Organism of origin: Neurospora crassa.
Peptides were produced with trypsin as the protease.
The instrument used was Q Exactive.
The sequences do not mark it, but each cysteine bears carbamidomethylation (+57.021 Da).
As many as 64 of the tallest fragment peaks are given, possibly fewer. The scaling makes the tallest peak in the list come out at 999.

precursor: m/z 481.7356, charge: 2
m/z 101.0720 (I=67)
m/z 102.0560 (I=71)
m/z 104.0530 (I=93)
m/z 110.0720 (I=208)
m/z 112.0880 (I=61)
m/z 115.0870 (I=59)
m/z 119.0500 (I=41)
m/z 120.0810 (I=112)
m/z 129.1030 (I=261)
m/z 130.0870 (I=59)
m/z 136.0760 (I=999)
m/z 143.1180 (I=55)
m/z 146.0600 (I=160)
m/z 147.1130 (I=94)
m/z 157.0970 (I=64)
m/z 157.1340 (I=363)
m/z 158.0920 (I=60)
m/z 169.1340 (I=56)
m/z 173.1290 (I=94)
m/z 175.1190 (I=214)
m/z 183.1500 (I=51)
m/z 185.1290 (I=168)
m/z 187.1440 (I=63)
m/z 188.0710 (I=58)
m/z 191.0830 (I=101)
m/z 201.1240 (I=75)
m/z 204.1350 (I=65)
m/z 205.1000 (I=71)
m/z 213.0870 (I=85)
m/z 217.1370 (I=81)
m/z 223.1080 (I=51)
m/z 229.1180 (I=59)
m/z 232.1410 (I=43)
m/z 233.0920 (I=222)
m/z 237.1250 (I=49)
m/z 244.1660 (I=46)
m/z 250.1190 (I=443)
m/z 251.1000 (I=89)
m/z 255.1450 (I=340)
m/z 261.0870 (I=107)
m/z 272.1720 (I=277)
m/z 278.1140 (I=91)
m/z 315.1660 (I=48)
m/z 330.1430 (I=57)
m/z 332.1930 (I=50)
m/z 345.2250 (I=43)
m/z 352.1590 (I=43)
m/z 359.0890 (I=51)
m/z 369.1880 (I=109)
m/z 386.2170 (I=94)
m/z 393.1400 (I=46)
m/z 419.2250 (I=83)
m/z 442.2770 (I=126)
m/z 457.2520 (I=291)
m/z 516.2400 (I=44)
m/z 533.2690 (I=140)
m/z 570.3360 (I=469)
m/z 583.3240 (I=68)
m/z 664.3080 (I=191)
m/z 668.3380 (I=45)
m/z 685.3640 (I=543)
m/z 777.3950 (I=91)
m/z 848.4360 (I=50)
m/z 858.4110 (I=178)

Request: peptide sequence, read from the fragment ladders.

Precursor m/z 481.7356 at 2+ works out to 961.457 Da neutral mass.

y ladder (C-terminus first), start = water + proton (19.018):
y1 175.1190: +156.1012 = R
y2 272.1720: +97.0530 = P
y3 386.2170: +114.0450 = N
y4 457.2520: +71.0350 = A
y5 570.3360: +113.0840 = L/I
y6 685.3640: +115.0280 = D
Remaining mass between the last y ion and MH+: 277.10 = a gap that may be N + Y (this step gives no order)

In the b series, reading runs from the N-terminus and begins at a proton (1.007):
b2 278.1140: +277.1067 = a gap that may be N + Y (this step gives no order)
b3 393.1400: +115.0260 = D

Sequence with mass gaps: [277.1067]DLANPR. Any L could be I.

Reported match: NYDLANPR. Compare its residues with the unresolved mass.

The gap of 277.1067 is NY, calculated 277.106.
Whole peptide: calculated 961.462 Da, measured 961.457.

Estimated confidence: secure, 99%
Peak identities: y1+ 175.1190; y2+ 272.1720; y3+ 386.2170; y4+ 457.2520; y5+ 570.3360; y6+ 685.3640; b2+ 278.1140; b3+ 393.1400; y1-NH3+ 158.0920; y2-NH3+ 255.1450; y3-NH3+ 369.1880; y6-NH3+ 668.3380; b2-NH3+ 261.0870; a2+ 250.1190; int LA-CO 157.1340; int LA 185.1290; int DL-CO 201.1240; int DL 229.1180; Imm-R-NH3 112.0880; Imm-Y 136.0760